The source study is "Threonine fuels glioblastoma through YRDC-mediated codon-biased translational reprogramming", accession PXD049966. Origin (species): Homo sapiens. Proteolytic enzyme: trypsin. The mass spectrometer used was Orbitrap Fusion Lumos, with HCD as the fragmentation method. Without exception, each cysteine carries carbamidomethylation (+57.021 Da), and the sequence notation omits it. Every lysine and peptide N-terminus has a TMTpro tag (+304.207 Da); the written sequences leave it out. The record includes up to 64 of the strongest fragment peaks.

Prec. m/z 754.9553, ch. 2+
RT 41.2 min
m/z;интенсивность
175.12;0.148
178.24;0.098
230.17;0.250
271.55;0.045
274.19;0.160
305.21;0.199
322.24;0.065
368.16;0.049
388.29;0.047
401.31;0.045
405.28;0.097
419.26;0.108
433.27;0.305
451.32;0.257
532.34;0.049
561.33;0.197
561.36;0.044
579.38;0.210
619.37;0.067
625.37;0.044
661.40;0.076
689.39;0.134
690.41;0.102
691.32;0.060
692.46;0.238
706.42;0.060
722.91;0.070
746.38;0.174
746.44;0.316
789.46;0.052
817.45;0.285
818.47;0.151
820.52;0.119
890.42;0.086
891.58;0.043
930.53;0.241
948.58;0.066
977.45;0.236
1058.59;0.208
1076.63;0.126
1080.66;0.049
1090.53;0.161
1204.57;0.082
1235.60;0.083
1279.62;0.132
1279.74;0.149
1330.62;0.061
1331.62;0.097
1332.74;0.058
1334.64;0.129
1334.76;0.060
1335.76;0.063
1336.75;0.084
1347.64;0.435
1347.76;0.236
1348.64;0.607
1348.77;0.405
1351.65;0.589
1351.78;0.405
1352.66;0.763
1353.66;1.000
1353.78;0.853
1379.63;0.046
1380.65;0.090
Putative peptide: QQQQLQK
Confidence: 90%
Close rivals: QQQQIQK - 5%
Leucine and isoleucine cannot be told apart here.
Calculated monoisotopic mass: 1507.8968 Da
Explained intensity: 26%
Precursor neutral mass: 1507.896 Da
Ion assignments (first sequence): 451.32 (y1), 579.38 (y2), 692.46 (y3), 820.52 (y4), 948.58 (y5), 1076.63 (y6), 433.27 (b1), 561.33 (b2), 689.39 (b3), 817.45 (b4), 930.53 (b5), 1058.59 (b6), 405.28 (a1), 661.40 (a3), 789.46 (a4), 746.44 (precursor-NH3++), 305.21 (whole tag)